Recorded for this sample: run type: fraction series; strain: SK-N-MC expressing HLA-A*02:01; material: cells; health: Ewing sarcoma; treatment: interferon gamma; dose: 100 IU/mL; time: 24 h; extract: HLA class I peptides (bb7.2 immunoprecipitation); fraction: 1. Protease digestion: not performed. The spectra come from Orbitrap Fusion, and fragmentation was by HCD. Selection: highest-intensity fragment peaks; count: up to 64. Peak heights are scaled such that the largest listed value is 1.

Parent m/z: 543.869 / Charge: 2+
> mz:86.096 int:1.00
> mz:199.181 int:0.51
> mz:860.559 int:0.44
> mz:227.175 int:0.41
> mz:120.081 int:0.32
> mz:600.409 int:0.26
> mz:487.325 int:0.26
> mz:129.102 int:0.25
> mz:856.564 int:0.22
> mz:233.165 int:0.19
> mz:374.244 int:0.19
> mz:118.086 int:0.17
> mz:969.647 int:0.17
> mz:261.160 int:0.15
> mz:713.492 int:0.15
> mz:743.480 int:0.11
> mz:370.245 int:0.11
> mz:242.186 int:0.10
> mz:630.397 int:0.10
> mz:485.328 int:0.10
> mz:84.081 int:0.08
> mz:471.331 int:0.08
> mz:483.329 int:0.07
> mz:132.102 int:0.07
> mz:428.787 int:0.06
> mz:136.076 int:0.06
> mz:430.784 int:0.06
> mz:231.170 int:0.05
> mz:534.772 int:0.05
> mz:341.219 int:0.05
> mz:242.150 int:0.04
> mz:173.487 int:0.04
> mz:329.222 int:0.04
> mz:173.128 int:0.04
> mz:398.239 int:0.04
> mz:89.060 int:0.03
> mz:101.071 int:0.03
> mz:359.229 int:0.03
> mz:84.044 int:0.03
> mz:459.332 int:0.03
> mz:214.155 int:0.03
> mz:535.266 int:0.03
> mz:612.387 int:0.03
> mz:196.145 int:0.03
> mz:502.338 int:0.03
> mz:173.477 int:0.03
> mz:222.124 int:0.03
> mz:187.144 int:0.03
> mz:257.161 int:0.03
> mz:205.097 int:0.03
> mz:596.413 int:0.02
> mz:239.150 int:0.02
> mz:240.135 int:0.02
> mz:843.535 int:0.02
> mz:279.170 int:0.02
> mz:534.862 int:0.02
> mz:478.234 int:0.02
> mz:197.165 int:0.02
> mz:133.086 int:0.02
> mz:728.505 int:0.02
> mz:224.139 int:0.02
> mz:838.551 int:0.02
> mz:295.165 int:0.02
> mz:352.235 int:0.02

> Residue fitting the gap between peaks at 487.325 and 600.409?
Between the peaks lies a gap of 113.084, matching leucine or isoleucine (L/I), for which the residue mass is 113.084.

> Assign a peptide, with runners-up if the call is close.
LLFILKQLV
Probability: 99%

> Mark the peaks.
84.044 (Imm-Q-NH3) | 84.081 (Imm-K-NH3) | 86.096 (Imm-L/I) | 101.071 (Imm-Q) | 118.086 (y1) | 120.081 (Imm-F) | 199.181 (a2) | 214.155 (internal-QL-CO) | 227.175 (b2) | 231.170 (y2) | 233.165 (internal-LF-CO) | 242.150 (internal-QL) | 242.186 (internal-LK) | 257.161 (internal-KQ) | 261.160 (internal-LF) | 341.219 (y3-H2O) | 359.229 (y3) | 370.245 (internal-LKQ) | 374.244 (b3) | 428.787 (b7^2+) | 430.784 (y7^2+) | 459.332 (a4) | 483.329 (internal-ILKQ) | 485.328 (b8^2+) | 487.325 (b4) | 502.338 (internal-FILK) | 534.862 (precursor-H2O^2+) | 600.409 (b5) | 713.492 (y6) | 728.505 (b6) | 838.551 (b7-H2O) | 843.535 (y7-NH3) | 856.564 (b7) | 860.559 (y7) | 969.647 (b8)

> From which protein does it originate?
DNA replication licensing factor MCM2 (MCM2, P49736), residues 832 to 840.

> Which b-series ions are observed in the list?
b2, b3, b4, b5, b6, b7 and b8.

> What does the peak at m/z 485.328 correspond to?
The ion at m/z 485.328 is b8^2+, corresponding to the first 8 residues (LLFILKQL), charge 2+.

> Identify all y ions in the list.
y1, y2, y3, y6 and y7.